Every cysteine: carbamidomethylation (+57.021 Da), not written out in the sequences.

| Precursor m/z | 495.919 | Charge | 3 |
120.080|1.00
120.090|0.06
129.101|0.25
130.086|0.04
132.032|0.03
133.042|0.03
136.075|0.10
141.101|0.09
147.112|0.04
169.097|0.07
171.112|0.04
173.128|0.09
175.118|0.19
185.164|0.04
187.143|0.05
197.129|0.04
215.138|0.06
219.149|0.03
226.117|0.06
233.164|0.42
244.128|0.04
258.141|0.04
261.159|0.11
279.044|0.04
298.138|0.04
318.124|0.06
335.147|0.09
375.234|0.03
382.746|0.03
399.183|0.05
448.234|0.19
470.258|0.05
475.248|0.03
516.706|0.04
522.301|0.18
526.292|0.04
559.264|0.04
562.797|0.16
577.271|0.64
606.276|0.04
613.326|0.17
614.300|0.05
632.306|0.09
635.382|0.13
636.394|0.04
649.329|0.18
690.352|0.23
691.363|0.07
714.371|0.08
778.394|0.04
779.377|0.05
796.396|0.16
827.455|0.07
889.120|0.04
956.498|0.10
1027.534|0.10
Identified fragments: y1+ +R (175.12) | y2+ +C (335.15) | y3+ +I (448.23) | y4+ +E (577.27) | y5+ +L (690.35) | b6+ (649.33) | b7+ +F (796.40) | y2-NH3+ (318.12) | y4-H2O+ (559.26) | b6-NH3+ (632.31) | b7-H2O+ (778.39) | b7-NH3+ (779.38) | int. FL-CO (233.16) | int. FL (261.16) | immonium F (120.08) | immonium C(cam) (133.04)
Top hit: KTAFSNFLEICR, high
Calculated monoisotopic mass: 1484.7446 Da; Explained intensity: 56%; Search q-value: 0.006; Species: Caenorhabditis elegans; Measured neutral mass: 1484.735 Da

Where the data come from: Sample origin: Caenorhabditis elegans. Sample details: material: embryos; treatment: heat stress (26 °C); extract: GFP-Trap immunoprecipitation. The peptides result from digestion with trypsin. Note that the data were acquired on Orbitrap Exploris 480 with HCD fragmentation.